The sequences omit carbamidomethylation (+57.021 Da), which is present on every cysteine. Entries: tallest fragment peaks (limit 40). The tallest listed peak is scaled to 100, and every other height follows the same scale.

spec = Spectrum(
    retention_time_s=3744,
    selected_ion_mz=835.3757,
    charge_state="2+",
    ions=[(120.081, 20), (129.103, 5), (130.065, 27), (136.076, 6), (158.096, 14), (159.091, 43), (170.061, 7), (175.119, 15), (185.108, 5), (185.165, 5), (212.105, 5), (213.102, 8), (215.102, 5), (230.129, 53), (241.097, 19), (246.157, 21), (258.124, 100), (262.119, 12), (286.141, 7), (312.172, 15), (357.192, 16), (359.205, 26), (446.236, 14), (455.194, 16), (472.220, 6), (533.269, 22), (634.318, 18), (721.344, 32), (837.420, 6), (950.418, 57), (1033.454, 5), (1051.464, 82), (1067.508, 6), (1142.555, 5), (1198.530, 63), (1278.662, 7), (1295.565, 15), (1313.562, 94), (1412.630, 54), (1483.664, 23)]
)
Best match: WAVDFTDNSTSSPSR (0.99)
Modifications: none
Calculated mass: 1668.7380 Da
Precursor error: -0.7 ppm
Share of listed intensity explained: 79%
Organism: Solanum lycopersicum
Observed mass: 1668.737 Da
Order taken from the database: D7-N8, P13-S14
Fragment matches: 120.081 [F immonium] | 159.091 [W immonium] | 175.119 [y1] | 215.102 [int. VD] | 230.129 [a2] | 258.124 [b2] | 286.141 [int. AVD] | 357.192 [b3] | 359.205 [y3] | 446.236 [y4] | 472.220 [b4] | 533.269 [y5] | 634.318 [y6] | 721.344 [y7] | 950.418 [y9] | 1033.454 [y10-H2O] | 1051.464 [y10] | 1198.530 [y11] | 1313.562 [y12] | 1412.630 [y13] | 1483.664 [y14]

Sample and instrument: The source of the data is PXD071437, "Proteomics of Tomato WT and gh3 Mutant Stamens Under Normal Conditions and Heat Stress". The sample is from Solanum lycopersicum. The sample: strain: Micro-Tom; material: stamens from 10 mm floral buds. Digestion was done with trypsin. Spectra from Q Exactive.